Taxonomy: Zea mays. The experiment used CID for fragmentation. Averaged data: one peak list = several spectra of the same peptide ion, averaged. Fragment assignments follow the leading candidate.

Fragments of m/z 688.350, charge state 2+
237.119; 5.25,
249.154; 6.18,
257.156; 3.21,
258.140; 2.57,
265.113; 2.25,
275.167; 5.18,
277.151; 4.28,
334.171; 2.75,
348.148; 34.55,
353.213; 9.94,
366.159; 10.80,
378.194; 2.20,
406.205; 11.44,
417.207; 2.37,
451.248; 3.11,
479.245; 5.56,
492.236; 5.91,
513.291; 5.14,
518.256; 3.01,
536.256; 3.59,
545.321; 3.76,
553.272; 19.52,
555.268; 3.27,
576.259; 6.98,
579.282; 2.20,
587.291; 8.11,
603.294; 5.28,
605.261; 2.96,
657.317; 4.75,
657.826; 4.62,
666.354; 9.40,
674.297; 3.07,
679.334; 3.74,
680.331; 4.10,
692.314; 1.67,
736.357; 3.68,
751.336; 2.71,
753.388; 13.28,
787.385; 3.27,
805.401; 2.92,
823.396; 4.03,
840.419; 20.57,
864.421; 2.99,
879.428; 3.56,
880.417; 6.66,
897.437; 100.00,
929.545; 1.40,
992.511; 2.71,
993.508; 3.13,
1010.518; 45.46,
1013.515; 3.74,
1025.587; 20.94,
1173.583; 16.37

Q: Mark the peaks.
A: [(237.119, "internal TY-CO"), (249.154, "internal YL-CO"), (257.156, "y2-H2O"), (258.140, "y2-NH3"), (265.113, "internal TY"), (275.167, "y2"), (277.151, "internal YL"), (334.171, "internal YLG"), (348.148, "b3-H2O"), (366.159, "b3"), (378.194, "internal TYL"), (406.205, "y3"), (451.248, "a4"), (479.245, "b4"), (518.256, "b5-H2O"), (536.256, "b5"), (553.272, "y4"), (587.291, "y10²⁺"), (666.354, "y5"), (679.334, "prec-H2O²⁺"), (692.314, "b7-H2O"), (736.357, "y6-NH3"), (753.388, "y6"), (805.401, "b8-H2O"), (823.396, "b8"), (840.419, "y7"), (879.428, "y8-H2O"), (880.417, "y8-NH3"), (897.437, "y8"), (992.511, "y9-H2O"), (993.508, "y9-NH3"), (1010.518, "y9"), (1173.583, "y10")]

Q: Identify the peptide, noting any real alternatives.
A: TTYLGSSLFMQK, probability 99%

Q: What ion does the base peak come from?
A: You are looking at y8 at m/z 897.437, which corresponds to the last 8 residues (GSSLFMQK), charge 1+.

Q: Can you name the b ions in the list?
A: b3, b4, b5 and b8.